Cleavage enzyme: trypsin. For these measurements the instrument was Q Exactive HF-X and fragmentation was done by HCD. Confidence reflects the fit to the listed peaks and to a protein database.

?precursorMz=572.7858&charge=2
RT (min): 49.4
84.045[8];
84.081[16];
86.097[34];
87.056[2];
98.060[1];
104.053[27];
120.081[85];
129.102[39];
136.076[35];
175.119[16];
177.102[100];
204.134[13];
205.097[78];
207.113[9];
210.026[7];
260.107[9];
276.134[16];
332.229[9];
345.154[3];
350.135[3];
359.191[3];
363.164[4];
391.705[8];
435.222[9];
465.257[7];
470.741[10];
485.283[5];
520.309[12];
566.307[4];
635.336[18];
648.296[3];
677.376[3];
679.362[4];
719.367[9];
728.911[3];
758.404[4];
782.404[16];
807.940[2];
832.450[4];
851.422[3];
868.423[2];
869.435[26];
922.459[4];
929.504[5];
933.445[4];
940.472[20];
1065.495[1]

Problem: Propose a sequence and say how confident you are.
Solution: GFASFDSTKGK (confidence 0.99)

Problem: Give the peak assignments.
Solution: 204.134 y2 +GK; 332.229 y3 +K; 520.309 y5 +ST; 635.336 y6 +D; 782.404 y7 +F; 391.705 y7^2; 869.435 y8 +S; 435.222 y8^2; 940.472 y9 +A; 470.741 y9^2; 205.097 b2 +GF; 276.134 b3 +A; 363.164 b4 +S; 129.102 y1-H2O; 851.422 y8-H2O; 922.459 y9-H2O; 345.154 b4-H2O; 177.102 a2; 350.135 SFD internal; 84.081 imm. K-NH3; 120.081 imm. F

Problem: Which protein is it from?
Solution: U4/U6.U5 small nuclear ribonucleoprotein 27 kDa protein (Snrnp27, Q8K194), residues 108 to 118.

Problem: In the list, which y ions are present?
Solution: y2, y3, y5, y6, y7, y8 and y9.

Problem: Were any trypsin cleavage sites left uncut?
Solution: 1, namely after K9.